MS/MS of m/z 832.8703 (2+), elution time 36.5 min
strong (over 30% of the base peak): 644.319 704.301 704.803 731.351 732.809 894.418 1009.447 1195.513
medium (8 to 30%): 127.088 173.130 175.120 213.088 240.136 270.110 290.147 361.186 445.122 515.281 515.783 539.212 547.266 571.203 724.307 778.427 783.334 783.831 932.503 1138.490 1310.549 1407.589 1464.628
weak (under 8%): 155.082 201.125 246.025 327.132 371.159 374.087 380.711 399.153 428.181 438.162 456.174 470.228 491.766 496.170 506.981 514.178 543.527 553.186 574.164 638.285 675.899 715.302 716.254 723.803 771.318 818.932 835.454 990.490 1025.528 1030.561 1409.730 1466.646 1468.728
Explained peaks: 175.120 y1 +R | 290.147 y2 +D | 361.186 y3 +A | 547.266 y4 +W | 644.319 y5 +P | 731.351 y6 +S | 894.418 y7 +Y | 1009.447 y8 +D | 1138.490 y9 +E | 1195.513 y10 +G | 1310.549 y11 +D | 1407.589 y12 +P | 704.301 y12^2 | 732.809 y13^2 +G | 783.334 y14^2 +T | 201.125 b2 +VT | 470.228 b5 +GPD | 771.318 b8 +GED | 723.803 y13-18^2 | 240.136 b3-18 | 638.285 b7-18 | 173.130 a2 | 127.088 int. GP-28 | 155.082 int. GP | 213.088 int. PD | 270.110 int. GPD | 327.132 int. GPDG | 371.159 int. TGPD | 399.153 int. PDGE | 514.178 int. PDGED | 704.803 y12^2 isotope | 783.831 y14^2 isotope
Best candidate: VTGPDGEDYSPWADR (prob. 99%)
Mods: none
Calculated monoisotopic mass: 1663.7114 Da
Explained intensity: 75%
Cleavages seen: 14 of 14
Protein match: BAR/IMD domain-containing adapter protein 2 (BAIAP2, Q9UQB8)
Position in protein: 302-316
Taxon: Homo sapiens
Observed mass: 1663.726 Da
Stretches of unproven order: none

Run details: Taxonomy: Homo sapiens. Fragmentation | HCD.